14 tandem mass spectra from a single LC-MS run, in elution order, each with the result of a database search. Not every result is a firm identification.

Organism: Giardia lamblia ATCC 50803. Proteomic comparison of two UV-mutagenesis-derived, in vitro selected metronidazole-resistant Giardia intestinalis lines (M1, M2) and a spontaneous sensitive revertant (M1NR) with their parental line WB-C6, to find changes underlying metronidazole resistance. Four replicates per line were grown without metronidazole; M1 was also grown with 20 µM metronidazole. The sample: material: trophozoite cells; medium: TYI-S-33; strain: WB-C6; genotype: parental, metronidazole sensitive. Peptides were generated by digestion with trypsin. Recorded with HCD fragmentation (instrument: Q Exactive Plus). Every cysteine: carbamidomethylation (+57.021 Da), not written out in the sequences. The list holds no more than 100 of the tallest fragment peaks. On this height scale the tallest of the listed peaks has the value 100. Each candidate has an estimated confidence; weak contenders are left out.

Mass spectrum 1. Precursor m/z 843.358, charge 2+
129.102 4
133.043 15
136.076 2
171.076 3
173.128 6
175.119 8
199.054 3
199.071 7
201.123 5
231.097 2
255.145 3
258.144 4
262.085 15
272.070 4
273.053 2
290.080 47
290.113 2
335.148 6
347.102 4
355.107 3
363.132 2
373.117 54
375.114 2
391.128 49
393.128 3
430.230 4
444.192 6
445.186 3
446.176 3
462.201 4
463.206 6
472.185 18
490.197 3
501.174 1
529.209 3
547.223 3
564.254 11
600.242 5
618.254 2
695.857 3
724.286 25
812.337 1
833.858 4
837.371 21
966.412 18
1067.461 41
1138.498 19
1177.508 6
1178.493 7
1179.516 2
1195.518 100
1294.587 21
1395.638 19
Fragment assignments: a1 (133.043); TV-CO internal (173.128); y1 (175.119); TV internal (201.123); ET internal (231.097); TVG internal (258.144); a2 (262.085); b2-H2O (272.070); b2 (290.080); y2 (335.148); a3 (363.132); b3-H2O (373.117); b3 (391.128); y3-NH3 (446.176); a4 (462.201); y3 (463.206); b4-H2O (472.185); b4 (490.197); b5-H2O (529.209); b5 (547.223); y4 (564.254); b6-H2O (600.242); b6 (618.254); y5 (724.286); prec-H2O²⁺ (833.858); y6 (837.371); y7 (966.412); y8 (1067.461); y9 (1138.498); y10-H2O (1177.508); y10-NH3 (1178.493); y10 (1195.518); y11 (1294.587); y12 (1395.638)
Best match: CETVGATEICTQCR at M+1, near certain, 99%

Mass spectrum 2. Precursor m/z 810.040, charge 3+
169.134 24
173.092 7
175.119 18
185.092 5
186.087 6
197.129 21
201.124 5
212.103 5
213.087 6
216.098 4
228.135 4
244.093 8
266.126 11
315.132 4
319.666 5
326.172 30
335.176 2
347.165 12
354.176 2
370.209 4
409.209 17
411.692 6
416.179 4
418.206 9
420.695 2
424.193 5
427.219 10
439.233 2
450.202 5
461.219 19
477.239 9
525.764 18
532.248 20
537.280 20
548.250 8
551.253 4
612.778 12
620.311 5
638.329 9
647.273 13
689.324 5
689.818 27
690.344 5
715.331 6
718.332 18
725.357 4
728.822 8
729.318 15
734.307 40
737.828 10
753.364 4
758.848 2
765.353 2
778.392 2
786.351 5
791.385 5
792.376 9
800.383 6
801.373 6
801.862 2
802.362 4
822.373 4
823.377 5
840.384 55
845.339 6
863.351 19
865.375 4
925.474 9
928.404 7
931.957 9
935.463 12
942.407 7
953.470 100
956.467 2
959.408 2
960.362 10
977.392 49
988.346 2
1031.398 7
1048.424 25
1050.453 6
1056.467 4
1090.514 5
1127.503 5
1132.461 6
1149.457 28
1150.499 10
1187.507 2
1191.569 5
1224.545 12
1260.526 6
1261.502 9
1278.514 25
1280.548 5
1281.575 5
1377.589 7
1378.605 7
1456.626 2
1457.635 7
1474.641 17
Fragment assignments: PV-CO internal (169.134); TA internal (173.092); y1 (175.119); AN internal (186.087); PV internal (197.129); QS internal (216.098); NE internal (244.093); b2 (266.126); y6-H2O²⁺ (315.132); b6²⁺ (319.666); DLP internal (326.172); y3 (347.165); b7-H2O²⁺ (354.176); b8-H2O²⁺ (411.692); ETAN internal (416.179); y4 (418.206); b8²⁺ (420.695); b4 (424.193); PVET internal (427.219); b9²⁺ (477.239); b10²⁺ (525.764); y5 (532.248); b5 (537.280); b6-H2O (620.311); b6 (638.329); y6 (647.273); b13²⁺ (690.344); b7 (725.357); y14-H2O²⁺ (728.822); y14-NH3²⁺ (729.318); y7 (734.307); y14²⁺ (737.828); b8-H2O (822.373); b8-H2O isotope (823.377); b8 (840.384); y8-H2O (845.339); y8 (863.351); a9 (925.474); b9-H2O (935.463); b9 (953.470); y9-NH3 (960.362); y9 (977.392); y10-NH3 (1031.398); y10 (1048.424); y11-NH3 (1132.461); y12-H2O (1260.526); y12-NH3 (1261.502); y12 (1278.514); y13 (1377.589); y14-H2O (1456.626); y14-H2O isotope (1457.635); y14 (1474.641)
Best match: HQSALTSDLPVETANESDNAGDR at M+1, near certain, 99%

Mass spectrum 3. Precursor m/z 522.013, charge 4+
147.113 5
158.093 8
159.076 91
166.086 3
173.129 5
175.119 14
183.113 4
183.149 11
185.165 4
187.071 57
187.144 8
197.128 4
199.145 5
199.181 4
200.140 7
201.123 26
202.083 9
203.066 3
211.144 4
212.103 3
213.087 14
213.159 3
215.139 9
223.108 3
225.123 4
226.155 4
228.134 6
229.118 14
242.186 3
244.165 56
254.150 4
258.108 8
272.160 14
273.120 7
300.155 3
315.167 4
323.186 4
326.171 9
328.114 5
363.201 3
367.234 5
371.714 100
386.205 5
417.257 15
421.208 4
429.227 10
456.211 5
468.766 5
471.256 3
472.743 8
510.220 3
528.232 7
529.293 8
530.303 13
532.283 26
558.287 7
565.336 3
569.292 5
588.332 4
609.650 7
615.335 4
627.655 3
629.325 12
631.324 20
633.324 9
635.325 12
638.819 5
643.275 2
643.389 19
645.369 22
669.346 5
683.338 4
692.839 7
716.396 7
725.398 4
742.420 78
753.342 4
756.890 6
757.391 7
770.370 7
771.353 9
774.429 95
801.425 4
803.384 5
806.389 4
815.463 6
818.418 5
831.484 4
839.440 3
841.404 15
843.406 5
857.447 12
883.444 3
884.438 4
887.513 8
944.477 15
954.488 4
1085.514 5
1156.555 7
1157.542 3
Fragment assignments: y1-NH3 (158.093); a2 (159.076); LS-CO internal (173.129); y1 (175.119); LS-H2O internal (183.113); PL-CO internal (183.149); b2 (187.071); NL-CO internal (200.140); LS internal (201.123); SN internal (202.083); SD internal (203.066); PL internal (211.144); DP internal (213.087); NL internal (228.134); DL internal (229.118); LK internal (242.186); b3 (258.108); ASN internal (273.120); SNL internal (315.167); y5²⁺ (323.186); PDL internal (326.171); DPD internal (328.114); y6-NH3²⁺ (363.201); y6²⁺ (371.714); ASNL internal (386.205); y3 (417.257); y7²⁺ (429.227); KDPD internal (456.211); NLKD internal (471.256); y8²⁺ (472.743); PDLSD internal (528.232); y4 (532.283); y16³⁺ (609.650); y17³⁺ (633.324); y11²⁺ (635.325); y5 (645.369); b7-NH3 (683.338); y12²⁺ (692.839); y6-NH3 (725.398); y6 (742.420); y13²⁺ (756.890); y13²⁺ isotope (757.391); y7-H2O (839.440); y7 (857.447); y8 (944.477)
Best match: DAASNLKDPDLSDPLDNKR at M+1, near certain, 99%

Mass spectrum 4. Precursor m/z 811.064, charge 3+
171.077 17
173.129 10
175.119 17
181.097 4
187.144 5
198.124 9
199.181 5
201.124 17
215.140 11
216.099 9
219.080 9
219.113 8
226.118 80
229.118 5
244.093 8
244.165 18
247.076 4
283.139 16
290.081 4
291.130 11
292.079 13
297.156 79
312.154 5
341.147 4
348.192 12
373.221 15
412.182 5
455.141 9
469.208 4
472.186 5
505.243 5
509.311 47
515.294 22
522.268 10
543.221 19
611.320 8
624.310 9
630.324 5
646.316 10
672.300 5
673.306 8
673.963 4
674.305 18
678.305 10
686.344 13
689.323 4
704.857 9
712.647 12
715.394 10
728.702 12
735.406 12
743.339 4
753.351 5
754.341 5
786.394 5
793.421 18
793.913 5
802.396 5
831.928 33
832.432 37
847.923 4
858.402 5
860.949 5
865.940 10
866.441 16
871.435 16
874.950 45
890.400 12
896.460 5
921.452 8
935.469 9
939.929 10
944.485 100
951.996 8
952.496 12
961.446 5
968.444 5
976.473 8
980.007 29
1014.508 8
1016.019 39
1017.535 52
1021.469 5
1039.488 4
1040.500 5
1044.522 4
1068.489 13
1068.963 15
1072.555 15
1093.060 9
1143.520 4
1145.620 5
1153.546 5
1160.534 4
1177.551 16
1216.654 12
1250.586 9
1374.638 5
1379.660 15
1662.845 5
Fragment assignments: a2 (219.080); APG internal (226.118); y2 (244.165); b2 (247.076); PAN internal (283.139); PQA internal (297.156); NPE internal (341.147); ANPE internal (412.182); b4 (472.186); y5 (509.311); PQAPGA internal (522.268); b5 (543.221); PSFDAK internal (646.316); y22³⁺ (728.702); y7 (735.406); y16²⁺ (831.928); y8-NH3 (832.432); y19-H2O²⁺ (935.469); y19²⁺ (944.485); b19²⁺ (961.446); y20²⁺ (980.007); y10 (1017.535); y11 (1145.620); y12 (1216.654); y16 (1662.845)
Best match: DMPQAPGAPSFDAKPANPEPPAPK at M+1, very likely, 90%

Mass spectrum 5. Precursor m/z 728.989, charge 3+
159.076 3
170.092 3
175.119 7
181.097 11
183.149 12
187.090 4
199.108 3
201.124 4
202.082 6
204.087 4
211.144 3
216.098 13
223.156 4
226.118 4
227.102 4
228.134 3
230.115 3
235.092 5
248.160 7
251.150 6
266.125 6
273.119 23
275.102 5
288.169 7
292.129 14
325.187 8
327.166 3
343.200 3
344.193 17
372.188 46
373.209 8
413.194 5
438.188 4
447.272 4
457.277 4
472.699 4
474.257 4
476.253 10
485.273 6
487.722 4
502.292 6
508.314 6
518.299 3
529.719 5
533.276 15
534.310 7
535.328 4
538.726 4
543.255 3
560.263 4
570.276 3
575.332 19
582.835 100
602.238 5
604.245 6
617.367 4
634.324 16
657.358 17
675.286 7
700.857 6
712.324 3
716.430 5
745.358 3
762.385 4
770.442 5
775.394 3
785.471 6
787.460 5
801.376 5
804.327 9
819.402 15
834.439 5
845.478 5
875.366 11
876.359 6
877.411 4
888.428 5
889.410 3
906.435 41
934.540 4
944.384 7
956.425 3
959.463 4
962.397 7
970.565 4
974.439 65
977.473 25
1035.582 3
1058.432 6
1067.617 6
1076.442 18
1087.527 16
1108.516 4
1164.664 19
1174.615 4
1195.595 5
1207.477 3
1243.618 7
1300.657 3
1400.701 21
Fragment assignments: y3-H2O²⁺ (181.097); ASG internal (216.098); y4-NH3²⁺ (230.115); y2 (248.160); b3 (266.125); ASN internal (273.119); b4 (413.194); b8²⁺ (438.188); b9-H2O²⁺ (472.699); y4 (476.253); b10-H2O²⁺ (529.719); y5 (533.276); b10²⁺ (538.726); b5 (560.263); b11²⁺ (604.245); y6 (634.324); b6 (675.286); y7-NH3 (745.358); y7 (762.385); b7 (804.327); y8 (819.402); b8 (875.366); y9-H2O (888.428); y9-NH3 (889.410); y9 (906.435); b9-H2O (944.384); y10-H2O (959.463); b9 (962.397); y10 (977.473); b10-H2O (1058.432); b10 (1076.442); y11 (1108.516); b11 (1207.477)
Best match: AGHFFDEASNMASGQTGPMTK at M+1, near certain, 99%

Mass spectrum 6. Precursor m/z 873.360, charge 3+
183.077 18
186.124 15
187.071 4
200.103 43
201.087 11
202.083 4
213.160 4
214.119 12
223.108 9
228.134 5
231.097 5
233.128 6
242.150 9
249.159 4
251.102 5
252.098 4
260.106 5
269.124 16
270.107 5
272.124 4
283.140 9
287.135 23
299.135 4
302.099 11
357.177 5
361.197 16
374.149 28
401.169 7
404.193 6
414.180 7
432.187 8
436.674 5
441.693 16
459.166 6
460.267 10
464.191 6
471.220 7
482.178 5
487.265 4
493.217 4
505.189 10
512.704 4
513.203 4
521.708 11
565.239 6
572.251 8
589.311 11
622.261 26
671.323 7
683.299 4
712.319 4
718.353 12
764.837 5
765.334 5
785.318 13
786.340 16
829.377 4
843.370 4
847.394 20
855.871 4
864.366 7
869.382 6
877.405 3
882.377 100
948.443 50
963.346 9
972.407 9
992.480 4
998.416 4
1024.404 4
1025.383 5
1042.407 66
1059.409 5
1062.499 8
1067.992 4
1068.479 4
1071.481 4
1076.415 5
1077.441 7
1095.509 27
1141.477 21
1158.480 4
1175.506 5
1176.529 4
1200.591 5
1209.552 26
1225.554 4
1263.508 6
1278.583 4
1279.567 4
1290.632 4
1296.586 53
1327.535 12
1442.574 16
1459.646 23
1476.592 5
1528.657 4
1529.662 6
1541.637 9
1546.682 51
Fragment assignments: a2 (186.124); b2 (214.119); VDG internal (272.124); y2-NH3 (287.135); PSN internal (299.135); DGE internal (302.099); b3 (374.149); VDGE internal (401.169); y7²⁺ (441.693); PSNC internal (459.166); y3 (464.191); b4 (505.189); y8-H2O²⁺ (512.704); y8-H2O²⁺ isotope (513.203); y8²⁺ (521.708); y4 (565.239); PSNCI internal (572.251); y5 (622.261); y6 (785.318); y7-H2O (864.366); y7 (882.377); b8 (963.346); y8-H2O (1024.404); y8-NH3 (1025.383); y8 (1042.407); b9-NH3 (1059.409); y9 (1141.477); b10-NH3 (1158.480); b10 (1175.506); y11 (1327.535); y12 (1442.574); b13 (1476.592); y13 (1541.637)
Best match: NVCMPSNCIVDGEVCPYGTCER at M+1, near certain, 99%

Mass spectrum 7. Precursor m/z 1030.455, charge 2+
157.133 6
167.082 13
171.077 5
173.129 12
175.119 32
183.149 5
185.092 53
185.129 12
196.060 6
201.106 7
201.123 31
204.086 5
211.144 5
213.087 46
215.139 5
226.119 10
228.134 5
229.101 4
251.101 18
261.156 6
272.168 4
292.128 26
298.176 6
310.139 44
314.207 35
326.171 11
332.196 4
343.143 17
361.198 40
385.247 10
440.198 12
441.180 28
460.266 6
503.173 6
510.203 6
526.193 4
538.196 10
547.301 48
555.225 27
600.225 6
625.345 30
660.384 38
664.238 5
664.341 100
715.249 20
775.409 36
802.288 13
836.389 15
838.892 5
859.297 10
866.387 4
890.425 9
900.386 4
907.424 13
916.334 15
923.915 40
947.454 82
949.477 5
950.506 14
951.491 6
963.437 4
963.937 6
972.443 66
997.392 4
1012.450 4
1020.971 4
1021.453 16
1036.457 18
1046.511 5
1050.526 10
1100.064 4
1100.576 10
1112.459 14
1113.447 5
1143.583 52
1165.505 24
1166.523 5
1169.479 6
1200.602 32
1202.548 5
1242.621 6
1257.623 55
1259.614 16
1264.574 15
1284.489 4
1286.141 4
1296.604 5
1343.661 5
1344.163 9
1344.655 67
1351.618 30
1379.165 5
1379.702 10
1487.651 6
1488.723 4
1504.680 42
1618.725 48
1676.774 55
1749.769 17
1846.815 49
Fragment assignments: IS-CO internal (173.129); y1 (175.119); a2 (185.092); PM-CO internal (201.106); IS internal (201.123); b2 (213.087); PM internal (229.101); b3-H2O (292.128); b3 (310.139); PMN internal (343.143); y2 (361.198); PPMN internal (440.198); b4 (441.180); y3 (460.266); PMNC internal (503.173); b5-NH3 (538.196); y4 (547.301); b5 (555.225); PPMNC internal (600.225); y5 (660.384); b6 (715.249); y6 (775.409); b7 (802.288); b8 (859.297); y16-H2O²⁺ (866.387); y7 (890.425); b9 (916.334); y17²⁺ (923.915); y8 (947.454); y18-H2O²⁺ (963.437); y18-NH3²⁺ (963.937); y18²⁺ (972.443); prec-NH3²⁺ (1021.453); y9 (1046.511); b11 (1112.459); y10 (1143.583); b12 (1169.479); y11 (1200.602); y12 (1257.623); b13 (1284.489); y13 (1344.655); y14-NH3 (1487.651); y14 (1504.680); y15 (1618.725); y16 (1749.769); y17 (1846.815)
Best match: DPPMNCSGGPVGDDISVWR at M+1, near certain, 99%

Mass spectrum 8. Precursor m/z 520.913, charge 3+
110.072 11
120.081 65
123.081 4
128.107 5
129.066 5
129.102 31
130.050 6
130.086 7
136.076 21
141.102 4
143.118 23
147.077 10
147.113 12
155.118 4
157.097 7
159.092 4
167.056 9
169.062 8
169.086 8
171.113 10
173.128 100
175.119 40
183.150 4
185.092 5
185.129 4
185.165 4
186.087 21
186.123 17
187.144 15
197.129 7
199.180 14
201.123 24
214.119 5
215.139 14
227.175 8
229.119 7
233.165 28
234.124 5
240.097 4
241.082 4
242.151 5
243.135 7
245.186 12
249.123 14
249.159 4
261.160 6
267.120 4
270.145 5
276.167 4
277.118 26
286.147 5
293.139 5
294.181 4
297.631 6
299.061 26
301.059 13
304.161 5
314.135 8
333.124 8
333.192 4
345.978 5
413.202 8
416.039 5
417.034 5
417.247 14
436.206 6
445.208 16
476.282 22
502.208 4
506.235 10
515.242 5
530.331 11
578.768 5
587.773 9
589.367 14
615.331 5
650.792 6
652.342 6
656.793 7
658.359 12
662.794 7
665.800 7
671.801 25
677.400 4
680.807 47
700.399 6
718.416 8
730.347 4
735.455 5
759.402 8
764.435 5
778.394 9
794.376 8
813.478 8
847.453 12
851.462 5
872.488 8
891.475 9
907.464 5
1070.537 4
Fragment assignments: immonium F (120.081); a2 (173.128); y1 (175.119); b2 (201.123); y2-H2O (286.147); y2 (304.161); y3 (417.247); prec-NH3³⁺ (515.242); y4 (530.331); y10-H2O²⁺ (578.768); y10²⁺ (587.773); y12-H2O²⁺ (671.801); y5 (677.400); y12²⁺ (680.807); y13²⁺ (730.347); y6 (764.435); y7 (851.462)
Best match: TVGELGDSSFLLER with a calcium ion in place of two protons (+37.947 Da) (unlocalised), very likely, 90%

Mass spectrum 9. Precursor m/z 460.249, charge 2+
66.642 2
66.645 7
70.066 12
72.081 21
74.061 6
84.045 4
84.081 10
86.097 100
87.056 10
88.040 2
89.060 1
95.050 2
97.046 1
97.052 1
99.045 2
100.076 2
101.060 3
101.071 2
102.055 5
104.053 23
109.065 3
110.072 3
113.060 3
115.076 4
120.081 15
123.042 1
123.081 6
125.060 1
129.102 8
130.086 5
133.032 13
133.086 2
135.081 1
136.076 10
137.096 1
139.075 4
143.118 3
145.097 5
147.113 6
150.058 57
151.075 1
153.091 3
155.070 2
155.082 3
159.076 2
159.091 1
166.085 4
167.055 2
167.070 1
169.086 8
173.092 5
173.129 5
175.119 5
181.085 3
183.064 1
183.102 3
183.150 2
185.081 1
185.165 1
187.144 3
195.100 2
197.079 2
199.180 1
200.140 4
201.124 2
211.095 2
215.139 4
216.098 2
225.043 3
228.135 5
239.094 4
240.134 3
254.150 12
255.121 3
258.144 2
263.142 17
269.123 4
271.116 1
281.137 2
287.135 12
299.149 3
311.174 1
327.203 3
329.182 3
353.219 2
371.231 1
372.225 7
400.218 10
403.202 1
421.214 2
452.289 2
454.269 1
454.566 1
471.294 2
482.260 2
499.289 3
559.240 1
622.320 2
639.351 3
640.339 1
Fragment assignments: immonium V (72.081); immonium T (74.061); immonium L/I (86.097); immonium N (87.056); immonium M (104.053); a2 (145.097); y1 (150.058); b2-H2O (155.082); GT internal (159.076); b2 (173.092); TL-CO internal (187.144); NL-CO internal (200.140); TL internal (215.139); TN internal (216.098); NL internal (228.135); VGT-H2O internal (240.134); VGT internal (258.144); y2 (263.142); b3-H2O (269.123); b3 (287.135); TNL-H2O internal (311.174); NLV internal (327.203); TNL internal (329.182); LVGT internal (371.231); a4 (372.225); b4 (400.218); y4-H2O (403.202); y4 (421.214); a5 (471.294); b5-NH3 (482.260); b5 (499.289); b7-H2O (639.351)
Best match: ATNLVGTLM, near certain, 98%

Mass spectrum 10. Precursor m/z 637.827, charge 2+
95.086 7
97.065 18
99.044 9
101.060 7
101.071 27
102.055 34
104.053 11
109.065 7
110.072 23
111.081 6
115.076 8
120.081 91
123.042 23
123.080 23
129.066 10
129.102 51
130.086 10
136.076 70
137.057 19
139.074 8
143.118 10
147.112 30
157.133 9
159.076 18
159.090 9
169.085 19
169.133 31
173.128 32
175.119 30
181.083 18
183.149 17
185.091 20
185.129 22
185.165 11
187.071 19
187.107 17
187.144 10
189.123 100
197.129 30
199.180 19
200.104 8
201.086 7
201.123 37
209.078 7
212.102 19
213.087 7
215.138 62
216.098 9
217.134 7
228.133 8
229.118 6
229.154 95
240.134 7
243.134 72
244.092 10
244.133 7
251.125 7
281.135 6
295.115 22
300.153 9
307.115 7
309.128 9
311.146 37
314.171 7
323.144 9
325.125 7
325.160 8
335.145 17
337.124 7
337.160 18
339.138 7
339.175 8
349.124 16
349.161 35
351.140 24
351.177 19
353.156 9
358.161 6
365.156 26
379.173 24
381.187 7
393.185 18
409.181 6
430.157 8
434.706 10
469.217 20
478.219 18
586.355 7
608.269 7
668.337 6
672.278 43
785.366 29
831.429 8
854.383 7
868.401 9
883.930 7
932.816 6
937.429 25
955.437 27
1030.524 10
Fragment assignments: immonium E (102.055); y2 (189.123); a2 (215.138); b2 (243.134); b3 (314.171); b7 (672.278); b8 (785.366); b9-H2O (868.401); b10-H2O (955.437)
Best match: LEAGDADLTSILG, toss-up, 50% or LEAGDADLTSIIG, long shot, 25%
The I/L forms fit the peaks equally well.

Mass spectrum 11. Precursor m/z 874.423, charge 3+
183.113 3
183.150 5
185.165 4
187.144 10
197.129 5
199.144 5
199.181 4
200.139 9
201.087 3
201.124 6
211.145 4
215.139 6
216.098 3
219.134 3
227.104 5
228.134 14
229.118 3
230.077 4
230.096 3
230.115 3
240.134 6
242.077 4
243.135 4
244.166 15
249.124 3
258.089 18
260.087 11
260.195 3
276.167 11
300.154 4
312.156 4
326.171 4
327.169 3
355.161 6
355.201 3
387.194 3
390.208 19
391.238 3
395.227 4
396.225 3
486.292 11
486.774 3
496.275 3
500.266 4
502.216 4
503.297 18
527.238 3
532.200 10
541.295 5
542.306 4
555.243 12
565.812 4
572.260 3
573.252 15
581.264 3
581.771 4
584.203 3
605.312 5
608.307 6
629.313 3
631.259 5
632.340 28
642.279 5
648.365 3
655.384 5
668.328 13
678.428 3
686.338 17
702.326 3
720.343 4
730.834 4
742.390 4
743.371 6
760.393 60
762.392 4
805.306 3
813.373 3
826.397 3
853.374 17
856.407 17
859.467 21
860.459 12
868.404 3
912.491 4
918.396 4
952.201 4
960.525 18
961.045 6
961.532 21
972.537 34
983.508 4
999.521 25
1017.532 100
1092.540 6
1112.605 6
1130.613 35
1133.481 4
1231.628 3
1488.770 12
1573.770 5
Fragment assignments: SI-H2O internal (183.113); VQ-CO internal (200.139); EA internal (201.087); SI internal (201.124); IE-CO internal (215.139); SQ internal (216.098); VQ internal (228.134); ND internal (230.077); b3-H2O (242.077); IE internal (243.135); b3 (260.087); y2 (276.167); b4-H2O (355.161); y3 (390.208); y9-H2O²⁺ (500.266); b5 (502.216); y4 (503.297); b6-H2O (555.243); y10²⁺ (565.812); b6 (573.252); y5 (632.340); b7-H2O (668.328); b7 (686.338); y6-H2O (742.390); y6-NH3 (743.371); y6 (760.393); y7 (859.467); prec-NH3³⁺ (868.404); y8 (960.525); y8 isotope (961.532); y9-H2O (999.521); y9 (1017.532); y10-H2O (1112.605); y10 (1130.613)
Best match: DGSIEALSSQNDCLLGTVQELNTR at M+1, near certain, 99%

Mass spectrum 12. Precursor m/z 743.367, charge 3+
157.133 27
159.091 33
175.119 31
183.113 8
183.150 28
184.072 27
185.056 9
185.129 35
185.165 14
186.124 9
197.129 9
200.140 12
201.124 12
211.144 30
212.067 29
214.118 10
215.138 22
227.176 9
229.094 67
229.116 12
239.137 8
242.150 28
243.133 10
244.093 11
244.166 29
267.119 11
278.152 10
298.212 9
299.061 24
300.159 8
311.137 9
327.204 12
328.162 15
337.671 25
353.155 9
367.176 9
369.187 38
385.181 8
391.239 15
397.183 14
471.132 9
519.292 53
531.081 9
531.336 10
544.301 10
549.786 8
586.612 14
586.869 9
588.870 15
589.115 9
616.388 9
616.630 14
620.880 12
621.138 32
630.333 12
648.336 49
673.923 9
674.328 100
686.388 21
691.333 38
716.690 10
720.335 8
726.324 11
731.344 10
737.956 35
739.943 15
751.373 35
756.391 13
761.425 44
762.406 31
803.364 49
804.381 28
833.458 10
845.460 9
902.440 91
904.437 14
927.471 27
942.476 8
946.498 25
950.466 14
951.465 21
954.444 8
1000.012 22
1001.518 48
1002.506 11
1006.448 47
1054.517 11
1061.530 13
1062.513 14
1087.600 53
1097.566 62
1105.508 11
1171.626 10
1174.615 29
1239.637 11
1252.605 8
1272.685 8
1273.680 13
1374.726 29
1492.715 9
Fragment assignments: b2-NH3 (212.067); b2 (229.094); GAL internal (242.150); y2 (278.152); b3-NH3 (311.137); b3 (328.162); y3 (391.239); y5 (519.292); y6-H2O (630.333); y6 (648.336); y14²⁺ (756.391); y7 (761.425); y9 (946.498); y17²⁺ (950.466); y18²⁺ (1000.012); y10 (1061.530); y11 (1174.615); y12 (1273.680); y13 (1374.726)
Best match: NNVCDLHTVLDNAIEGALMK at M+1, near certain, 99%

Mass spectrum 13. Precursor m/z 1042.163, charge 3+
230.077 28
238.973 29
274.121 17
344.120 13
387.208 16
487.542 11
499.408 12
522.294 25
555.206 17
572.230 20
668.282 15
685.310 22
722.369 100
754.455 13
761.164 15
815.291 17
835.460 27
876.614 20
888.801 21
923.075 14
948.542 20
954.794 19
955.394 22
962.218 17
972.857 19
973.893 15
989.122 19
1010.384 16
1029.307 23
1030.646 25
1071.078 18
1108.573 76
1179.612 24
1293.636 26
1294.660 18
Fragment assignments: b2 (230.077); IC internal (274.121); b3 (344.120); IIC internal (387.208); y4 (522.294); b5-NH3 (555.206); b5 (572.230); b6-NH3 (668.282); b6 (685.310); y6 (722.369); y7 (835.460); y8 (948.542); y9 (1108.573); y10 (1179.612); y11 (1293.636)
Best match: DNNLDIICIIGGDDSNTNACLLAEDFLK at M+1, very likely, 90%

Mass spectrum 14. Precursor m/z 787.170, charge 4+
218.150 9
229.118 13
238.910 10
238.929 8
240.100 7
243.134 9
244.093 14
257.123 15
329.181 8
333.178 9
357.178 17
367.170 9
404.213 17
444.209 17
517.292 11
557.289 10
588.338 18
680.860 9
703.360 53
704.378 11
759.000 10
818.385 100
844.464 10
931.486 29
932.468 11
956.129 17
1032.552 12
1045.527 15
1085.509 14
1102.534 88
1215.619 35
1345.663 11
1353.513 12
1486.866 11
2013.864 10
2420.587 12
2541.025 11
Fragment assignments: y2 (218.150); DI internal (229.118); IE internal (243.134); QD internal (244.093); QQ internal (257.123); b3 (329.181); y3 (333.178); QDI internal (357.178); y4 (404.213); b4 (444.209); y5 (517.292); b5 (557.289); y6 (588.338); y7 (703.360); y8 (818.385); b15²⁺ (844.464); y9 (931.486); y10 (1045.527); y11-NH3 (1085.509); y11 (1102.534); y12 (1215.619)
Best match: TVQDIVGLIQHVQQQIELGNLDDALADAK at M+1, near certain, 99%